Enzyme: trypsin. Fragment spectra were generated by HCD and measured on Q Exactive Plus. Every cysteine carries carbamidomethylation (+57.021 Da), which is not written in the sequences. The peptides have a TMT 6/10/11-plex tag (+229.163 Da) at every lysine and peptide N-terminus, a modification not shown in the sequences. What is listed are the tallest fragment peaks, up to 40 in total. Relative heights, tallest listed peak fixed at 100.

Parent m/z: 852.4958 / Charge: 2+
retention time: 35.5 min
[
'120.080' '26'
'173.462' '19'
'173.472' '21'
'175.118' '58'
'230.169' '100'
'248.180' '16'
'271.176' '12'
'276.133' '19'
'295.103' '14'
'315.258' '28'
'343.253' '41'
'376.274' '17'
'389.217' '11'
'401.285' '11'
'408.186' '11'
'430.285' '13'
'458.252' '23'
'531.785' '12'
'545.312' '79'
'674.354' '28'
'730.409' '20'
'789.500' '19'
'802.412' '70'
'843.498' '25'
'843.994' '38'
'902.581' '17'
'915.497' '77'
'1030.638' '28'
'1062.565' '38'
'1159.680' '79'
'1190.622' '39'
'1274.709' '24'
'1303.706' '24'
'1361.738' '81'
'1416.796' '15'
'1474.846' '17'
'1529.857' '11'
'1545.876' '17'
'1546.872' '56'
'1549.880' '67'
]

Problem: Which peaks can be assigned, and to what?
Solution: cleaved tag (230.17); y11 (1361.74); b3 (545.31); y9 (1159.68); b6 (915.50); b5 (802.41); y1 (175.12); b1 (343.25); b8 (1190.62); prec-18(2+) iso1 (843.99); b7 (1062.57); y8 (1030.64); b4 (674.35); a1 (315.26); imm. F (120.08); prec-18(2+) (843.50); y10 (1274.71); b9 (1303.71); y6 (789.50); int. FQ (276.13); y7 (902.58); b10 (1416.80); b2 (430.29); y2-17 (271.18); y3 (401.29); int. QIF (389.22)

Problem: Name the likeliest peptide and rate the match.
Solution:
  LSDEQIFQLLLR - confident

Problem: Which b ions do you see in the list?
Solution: b1, b2, b3, b4, b5, b6, b7, b8, b9 and b10.

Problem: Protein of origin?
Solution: U3 small nucleolar RNA-associated protein 13 C-terminal domain-containing protein (CTHT_0065530, G0SG95, Chaetomium thermophilum), residues 801 to 812.

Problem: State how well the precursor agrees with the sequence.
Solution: Taking 852.4983 as the calculated m/z, the error equals -2.9 ppm.